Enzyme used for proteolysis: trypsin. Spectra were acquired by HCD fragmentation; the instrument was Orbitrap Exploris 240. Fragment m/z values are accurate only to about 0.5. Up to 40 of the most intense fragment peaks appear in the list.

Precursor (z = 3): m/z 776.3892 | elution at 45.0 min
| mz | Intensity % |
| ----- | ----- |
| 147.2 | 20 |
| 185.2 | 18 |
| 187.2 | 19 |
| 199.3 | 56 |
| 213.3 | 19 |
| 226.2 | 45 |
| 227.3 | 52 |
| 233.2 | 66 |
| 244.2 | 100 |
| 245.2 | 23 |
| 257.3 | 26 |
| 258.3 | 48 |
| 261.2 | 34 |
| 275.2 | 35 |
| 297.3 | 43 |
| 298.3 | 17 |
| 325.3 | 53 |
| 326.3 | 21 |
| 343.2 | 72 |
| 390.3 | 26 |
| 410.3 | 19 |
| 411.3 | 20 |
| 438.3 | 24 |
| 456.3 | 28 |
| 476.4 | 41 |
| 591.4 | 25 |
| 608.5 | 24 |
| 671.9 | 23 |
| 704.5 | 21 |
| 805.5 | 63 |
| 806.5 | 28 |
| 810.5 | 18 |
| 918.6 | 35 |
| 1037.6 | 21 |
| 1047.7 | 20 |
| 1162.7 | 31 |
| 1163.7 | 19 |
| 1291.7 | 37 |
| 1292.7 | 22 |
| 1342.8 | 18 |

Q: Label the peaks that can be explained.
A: {"147.2": "y1 +K", "275.2": "y2 +Q", "390.3": "y3 +D", "608.5": "y5 +AF", "810.5": "y7 +SD", "1037.6": "y9 +NI", "1342.8": "y12 +PAH", "671.9": "y12++", "244.2": "b2 +EN", "343.2": "b3 +V", "456.3": "b4 +L", "257.3": "y2-H2O", "258.3": "y2-NH3", "591.4": "y5-NH3", "226.2": "b2-H2O", "325.3": "b3-H2O", "438.3": "b4-H2O"}

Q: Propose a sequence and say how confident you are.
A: ENVLIISTDPAHNISDAFDQK
Match probability: 99%
Other possibilities: none